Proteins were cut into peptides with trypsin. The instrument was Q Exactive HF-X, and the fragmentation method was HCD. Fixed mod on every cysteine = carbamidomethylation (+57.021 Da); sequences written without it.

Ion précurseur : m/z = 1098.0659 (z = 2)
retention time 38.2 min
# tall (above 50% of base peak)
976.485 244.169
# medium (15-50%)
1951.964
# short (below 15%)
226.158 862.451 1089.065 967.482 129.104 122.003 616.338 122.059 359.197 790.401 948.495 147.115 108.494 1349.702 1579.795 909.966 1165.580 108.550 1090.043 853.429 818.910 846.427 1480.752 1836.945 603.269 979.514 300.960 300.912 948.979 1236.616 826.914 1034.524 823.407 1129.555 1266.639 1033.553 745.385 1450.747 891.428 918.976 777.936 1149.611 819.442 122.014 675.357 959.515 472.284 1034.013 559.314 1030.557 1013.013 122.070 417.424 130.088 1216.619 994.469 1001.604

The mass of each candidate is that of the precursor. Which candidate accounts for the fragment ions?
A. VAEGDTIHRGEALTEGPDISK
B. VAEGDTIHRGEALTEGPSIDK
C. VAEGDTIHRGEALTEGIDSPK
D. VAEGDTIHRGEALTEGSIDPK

(D)
Count the b and y ions that match: 21 for A, 22 for B, 24 for C and 27 for D.

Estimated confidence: 0.99
Fragment ions:
ion	m/z
y1-H2O	129.104
y1-NH3	130.088
y1	147.115
y2-H2O	226.158
y2	244.169
y3	359.197
y4	472.284
y5	559.314
y6	616.338
b13^2	675.357
y7	745.385
b15^2	790.401
b16^2	818.910
b8	823.407
y8	846.427
b17-H2O^2	853.429
b18-H2O^2	909.966
b18^2	918.976
y18^2	948.495
y9	959.515
b19-H2O^2	967.482
b19^2	976.485
b9	979.514
y19^2	1013.013
y10	1030.557
prec-H2O^2	1089.065
b11	1165.580
y12	1216.619
b12	1236.616
b13	1349.702
b14	1450.747
b15	1579.795
b18	1836.945
b19	1951.964